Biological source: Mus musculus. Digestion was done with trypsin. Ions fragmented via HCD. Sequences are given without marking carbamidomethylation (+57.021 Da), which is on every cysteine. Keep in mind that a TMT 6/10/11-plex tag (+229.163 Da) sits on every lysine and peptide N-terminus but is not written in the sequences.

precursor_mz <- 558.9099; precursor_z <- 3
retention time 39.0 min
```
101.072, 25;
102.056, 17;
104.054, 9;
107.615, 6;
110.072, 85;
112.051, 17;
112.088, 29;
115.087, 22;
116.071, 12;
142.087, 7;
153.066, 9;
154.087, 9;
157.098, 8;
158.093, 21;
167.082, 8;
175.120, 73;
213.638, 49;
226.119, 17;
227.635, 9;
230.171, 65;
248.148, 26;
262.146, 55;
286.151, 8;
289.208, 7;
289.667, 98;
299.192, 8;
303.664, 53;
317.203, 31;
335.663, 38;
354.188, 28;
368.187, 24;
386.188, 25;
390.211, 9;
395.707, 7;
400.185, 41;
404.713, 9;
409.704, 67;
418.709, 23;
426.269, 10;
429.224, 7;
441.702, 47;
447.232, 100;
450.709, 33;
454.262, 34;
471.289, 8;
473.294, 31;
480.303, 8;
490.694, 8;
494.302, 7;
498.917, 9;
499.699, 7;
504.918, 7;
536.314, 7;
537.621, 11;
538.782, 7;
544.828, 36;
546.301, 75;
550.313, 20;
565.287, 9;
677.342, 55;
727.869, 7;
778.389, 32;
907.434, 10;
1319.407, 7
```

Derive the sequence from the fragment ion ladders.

The neutral mass is 1673.708 Da for the 3+ precursor at m/z 558.9099.

y fragments, read from the C-terminus, starting with one water and one proton (19.018):
y1 175.120: +156.102 = R
y3 390.211: +215.091 = a gap consistent with N + T, or Q + S
y4 447.232: +57.021 = G
y5 546.301: +99.069 = V
y6 677.342: +131.041 = M
y7 778.389: +101.047 = T
y8 907.434: +129.045 = E
Beyond the last y ion, up to the whole peptide (MH+): 767.28 = a gap of unknown composition

b series, N-terminal end first, starting from the mass of a proton (1.007):
b1 317.203: +316.196 = S with the terminal +229.16
b2 454.262: +137.059 = H

From b 454.262, y 907.434 and the neutral mass: 314.03 = a gap of unknown composition

Combined: SH<314.03>ETMVG<215.091>R. These steps give only the mass of each gap.

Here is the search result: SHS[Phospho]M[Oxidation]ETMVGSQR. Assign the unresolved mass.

S[Phospho]M[Oxidation] weighs 314.034, for the gap of 314.03.
SQ weighs 215.091, for the gap of 215.091.
The whole peptide comes to 1673.711 Da, against 1673.708 measured.

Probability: 0.99
Fragment ions: 101.072 -> imm. Q | 102.056 -> imm. E | 104.054 -> imm. M | 110.072 -> imm. H | 112.088 -> imm. R-NH3 | 157.098 -> int(VG) | 158.093 -> y1-NH3 | 175.120 -> y1 | 227.635 -> b2²⁺ | 230.171 -> intact tag | 262.146 -> b3-H3PO4²⁺ | 286.151 -> y2-NH3 | 289.208 -> a1 | 317.203 -> b1 | 335.663 -> b4-H3PO4²⁺ | 390.211 -> y3 | 400.185 -> b5-H3PO4²⁺ | 426.269 -> a2 | 429.224 -> y4-H2O | 447.232 -> y4 | 450.709 -> b6-H3PO4²⁺ | 454.262 -> b2 | 490.694 -> b6-H2O²⁺ | 499.699 -> b6²⁺ | 546.301 -> y5 | 677.342 -> y6 | 778.389 -> y7 | 907.434 -> y8